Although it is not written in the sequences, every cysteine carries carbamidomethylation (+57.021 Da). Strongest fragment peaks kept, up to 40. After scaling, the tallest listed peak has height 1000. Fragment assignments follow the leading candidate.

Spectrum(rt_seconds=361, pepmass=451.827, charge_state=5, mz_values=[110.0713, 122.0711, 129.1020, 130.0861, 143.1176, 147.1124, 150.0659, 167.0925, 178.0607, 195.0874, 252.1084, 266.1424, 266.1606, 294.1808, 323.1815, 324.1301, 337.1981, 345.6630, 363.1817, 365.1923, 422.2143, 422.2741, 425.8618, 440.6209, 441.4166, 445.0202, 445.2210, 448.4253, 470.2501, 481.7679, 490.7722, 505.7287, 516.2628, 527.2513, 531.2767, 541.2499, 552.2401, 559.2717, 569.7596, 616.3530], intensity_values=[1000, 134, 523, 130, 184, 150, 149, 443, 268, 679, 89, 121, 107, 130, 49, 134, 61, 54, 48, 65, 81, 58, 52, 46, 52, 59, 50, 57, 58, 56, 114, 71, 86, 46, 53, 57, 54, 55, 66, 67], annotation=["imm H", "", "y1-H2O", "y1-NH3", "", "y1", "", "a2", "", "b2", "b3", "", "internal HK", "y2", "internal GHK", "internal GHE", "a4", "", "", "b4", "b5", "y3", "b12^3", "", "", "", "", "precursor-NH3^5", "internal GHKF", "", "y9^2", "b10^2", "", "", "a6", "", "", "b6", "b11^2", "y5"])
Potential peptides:
* GHGLGHGHEQQHGLGHGHKFK	firm, 99%
Monoisotopic mass: 2254.1005 Da
Share of listed intensity explained: 75%
Protein match: Kininogen-1 (KNG1, P01042)
Location: 458-478
Protein's organism: Homo sapiens
Stretches of unproven order: G1-H2, G7-Q10, G13-H16, G17-H18

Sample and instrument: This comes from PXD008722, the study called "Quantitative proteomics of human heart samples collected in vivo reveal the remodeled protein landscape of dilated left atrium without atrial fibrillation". Species sampled: Homo sapiens. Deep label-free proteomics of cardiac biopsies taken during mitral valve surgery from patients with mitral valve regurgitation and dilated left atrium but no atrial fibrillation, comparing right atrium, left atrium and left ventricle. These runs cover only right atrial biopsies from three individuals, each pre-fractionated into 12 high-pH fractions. Proteolytic enzyme: trypsin. Tandem mass spectra were obtained on Q Exactive by means of HCD fragmentation.